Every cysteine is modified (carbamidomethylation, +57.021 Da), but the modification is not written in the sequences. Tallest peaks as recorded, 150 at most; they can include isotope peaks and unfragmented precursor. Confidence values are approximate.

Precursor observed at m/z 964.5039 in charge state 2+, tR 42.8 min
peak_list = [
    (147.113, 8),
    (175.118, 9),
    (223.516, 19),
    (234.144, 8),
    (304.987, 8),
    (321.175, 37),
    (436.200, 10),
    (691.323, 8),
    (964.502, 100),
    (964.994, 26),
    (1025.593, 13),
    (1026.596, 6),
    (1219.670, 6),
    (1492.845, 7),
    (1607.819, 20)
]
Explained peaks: 147.113 -> y1; 234.144 -> y2; 321.175 -> y3; 436.200 -> y4; 691.323 -> y7; 1607.819 -> b17; 1219.670 -> b13-H2O; 964.502 -> prec++
Candidate: LGGPSASLRPLTSPSAN(+0.98)SSK
P(correct): 90%
Elemental formula: C81H138N24O30 | Precursor mass error: -4.1 ppm | Bond coverage: 5 of 19 | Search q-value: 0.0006 | Stretches of unproven order: L1-S13, P14-A16

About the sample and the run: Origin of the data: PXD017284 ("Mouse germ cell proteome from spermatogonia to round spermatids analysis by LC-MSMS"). Sample source (organism): Mus musculus. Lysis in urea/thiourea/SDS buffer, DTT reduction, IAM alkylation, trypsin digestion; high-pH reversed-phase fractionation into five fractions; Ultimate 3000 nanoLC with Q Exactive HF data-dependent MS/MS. Digested with trypsin. Instrument and fragmentation method: Q Exactive HF, HCD.